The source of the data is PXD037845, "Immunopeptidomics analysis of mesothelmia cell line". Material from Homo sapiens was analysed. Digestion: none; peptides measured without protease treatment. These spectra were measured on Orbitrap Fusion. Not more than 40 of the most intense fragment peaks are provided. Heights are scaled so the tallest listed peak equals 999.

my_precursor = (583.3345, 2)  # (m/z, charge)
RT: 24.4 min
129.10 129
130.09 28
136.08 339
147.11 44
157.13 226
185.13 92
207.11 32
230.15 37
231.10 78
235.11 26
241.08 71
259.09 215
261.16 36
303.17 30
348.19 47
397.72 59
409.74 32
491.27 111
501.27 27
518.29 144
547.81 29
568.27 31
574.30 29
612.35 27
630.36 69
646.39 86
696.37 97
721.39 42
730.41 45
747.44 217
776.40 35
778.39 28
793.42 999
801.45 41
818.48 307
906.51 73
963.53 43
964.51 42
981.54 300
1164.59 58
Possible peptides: {"ALYATKGSLNK": "99%"}
Modified residues: none
Theoretical neutral mass: 1164.6503 Da
Mass error: +3.6 ppm
Intensity explained: 57%
Bonds covered: 8 of 10
Organism: Homo sapiens
Fragment annotation:
129.10 129 [y1-H2O]
130.09 28 [y1-NH3]
136.08 339 [immonium Y]
147.11 44 [y1]
157.13 226 [a2]
185.13 92 [b2]
207.11 32 [int YA-CO]
230.15 37 [int TK]
231.10 78 [?]
235.11 26 [int YA]
241.08 71 [?]
259.09 215 [?]
261.16 36 [y2]
303.17 30 [?]
348.19 47 [b3]
397.72 59 [?]
409.74 32 [y8++]
491.27 111 [y9++]
501.27 27 [y5-NH3]
518.29 144 [y5]
547.81 29 [y10++]
568.27 31 [?]
574.30 29 [?]
612.35 27 [?]
630.36 69 [b6-H2O]
646.39 86 [y6]
696.37 97 [?]
721.39 42 [?]
730.41 45 [y7-NH3]
747.44 217 [y7]
776.40 35 [?]
778.39 28 [?]
793.42 999 [?]
801.45 41 [y8-NH3]
818.48 307 [y8]
906.51 73 [?]
963.53 43 [y9-H2O]
964.51 42 [y9-NH3]
981.54 300 [y9]
1164.59 58 [?]